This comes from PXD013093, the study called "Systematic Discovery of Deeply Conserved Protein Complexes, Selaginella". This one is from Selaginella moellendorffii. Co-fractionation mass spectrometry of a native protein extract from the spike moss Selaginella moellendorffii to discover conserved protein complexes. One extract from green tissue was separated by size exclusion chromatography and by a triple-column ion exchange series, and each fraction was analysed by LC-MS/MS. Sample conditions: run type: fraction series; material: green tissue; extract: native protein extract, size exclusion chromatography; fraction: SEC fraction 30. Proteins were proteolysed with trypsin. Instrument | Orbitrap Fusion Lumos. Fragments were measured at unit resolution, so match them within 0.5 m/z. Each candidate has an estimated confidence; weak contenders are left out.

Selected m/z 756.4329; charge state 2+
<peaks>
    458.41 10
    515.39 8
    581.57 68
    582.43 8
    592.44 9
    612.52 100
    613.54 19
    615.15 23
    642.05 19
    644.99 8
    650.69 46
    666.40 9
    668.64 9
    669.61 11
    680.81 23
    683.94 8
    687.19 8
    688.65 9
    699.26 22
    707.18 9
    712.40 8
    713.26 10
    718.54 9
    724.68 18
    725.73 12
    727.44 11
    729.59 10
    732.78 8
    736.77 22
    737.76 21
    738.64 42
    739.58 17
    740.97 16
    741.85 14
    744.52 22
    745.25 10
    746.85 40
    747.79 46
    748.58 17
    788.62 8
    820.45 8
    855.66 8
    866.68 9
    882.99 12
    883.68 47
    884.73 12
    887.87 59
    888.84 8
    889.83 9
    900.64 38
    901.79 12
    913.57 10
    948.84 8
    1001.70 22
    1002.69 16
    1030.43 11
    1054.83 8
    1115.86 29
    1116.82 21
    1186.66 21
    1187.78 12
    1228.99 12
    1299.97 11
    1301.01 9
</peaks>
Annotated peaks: 458.41 (y4), 515.39 (y5), 612.52 (y6), 613.54 (y6 13C), 615.15 (y11^2), 650.69 (y12^2), 707.18 (y13^2), 747.79 (precursor-H2O^2), 887.87 (y8), 888.84 (y8 13C), 900.64 (b8), 901.79 (b8 13C), 1001.70 (y9), 1002.69 (y9 13C), 1054.83 (b10), 1115.86 (y10), 1116.82 (y10 13C), 1299.97 (y12), 1301.01 (y12 13C)
Ranked matches:
1. VIAINNQFPGPTIK | 99%
Mods: none; Elemental formula: C70H114N18O19; Calculated monoisotopic mass: 1510.8508 Da; Precursor error: +0.3 ppm; Matched intensity: 41%; Backbone bonds with an ion: 9 of 13; Neutral mass: 1510.851 Da; Order not shown by the fragments: Q7-F8, P11-K14